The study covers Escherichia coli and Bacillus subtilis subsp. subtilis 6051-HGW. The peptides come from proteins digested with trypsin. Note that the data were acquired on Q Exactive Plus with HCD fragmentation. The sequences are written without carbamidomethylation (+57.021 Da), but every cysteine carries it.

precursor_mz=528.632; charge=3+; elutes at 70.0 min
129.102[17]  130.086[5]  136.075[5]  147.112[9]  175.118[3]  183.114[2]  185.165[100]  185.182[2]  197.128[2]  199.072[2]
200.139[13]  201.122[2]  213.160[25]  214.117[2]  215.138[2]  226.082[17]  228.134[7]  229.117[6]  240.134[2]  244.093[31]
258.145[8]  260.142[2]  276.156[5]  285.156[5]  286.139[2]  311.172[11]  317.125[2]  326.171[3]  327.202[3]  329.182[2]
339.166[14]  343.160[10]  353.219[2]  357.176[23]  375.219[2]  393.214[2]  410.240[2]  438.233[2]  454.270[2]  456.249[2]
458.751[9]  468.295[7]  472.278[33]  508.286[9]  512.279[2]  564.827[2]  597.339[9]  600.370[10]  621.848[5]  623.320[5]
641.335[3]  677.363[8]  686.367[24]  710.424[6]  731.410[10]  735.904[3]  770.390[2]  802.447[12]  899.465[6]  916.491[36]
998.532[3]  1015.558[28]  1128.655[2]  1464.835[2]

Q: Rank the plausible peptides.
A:
  LVENIVNAMKPVEK (almost certain)

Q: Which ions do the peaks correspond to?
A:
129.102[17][y1-18]  130.086[5][y1-17]  136.075[5][?]  147.112[9][y1]  175.118[3][?]  183.114[2][?]  185.165[100][a2]  185.182[2][?]  197.128[2][internal PV]  199.072[2][?]
200.139[13][internal NI-28]  201.122[2][internal VE-28]  213.160[25][b2]  214.117[2][internal VN]  215.138[2][?]  226.082[17][internal EN-18]  228.134[7][internal NI]  229.117[6][internal VE]  240.134[2][?]  244.093[31][internal EN]
258.145[8][y2-18]  260.142[2][internal MK]  276.156[5][y2]  285.156[5][internal VNA]  286.139[2][?]  311.172[11][?]  317.125[2][internal NAM]  326.171[3][internal PVE]  327.202[3][internal NIV]  329.182[2][?]
339.166[14][internal ENI-18]  343.160[10][internal VEN]  353.219[2][?]  357.176[23][internal ENI]  375.219[2][y3]  393.214[2][y7-17^2+]  410.240[2][?]  438.233[2][b4-18]  454.270[2][y4-18]  456.249[2][b4]
458.751[9][y8^2+]  468.295[7][?]  472.278[33][y4]  508.286[9][y9^2+]  512.279[2][?]  564.827[2][y10^2+]  597.339[9][?]  600.370[10][y5]  621.848[5][y11^2+]  623.320[5][?]
641.335[3][?]  677.363[8][y12-18^2+]  686.367[24][y12^2+]  710.424[6][?]  731.410[10][y6]  735.904[3][y13^2+]  770.390[2][?]  802.447[12][y7]  899.465[6][y8-17]  916.491[36][y8]
998.532[3][y9-17]  1015.558[28][y9]  1128.655[2][y10]  1464.835[2][?]

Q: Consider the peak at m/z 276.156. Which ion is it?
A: m/z 276.156 is due to y2, that is, the last 2 residues (EK), charge 1+.

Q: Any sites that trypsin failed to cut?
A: No site was missed.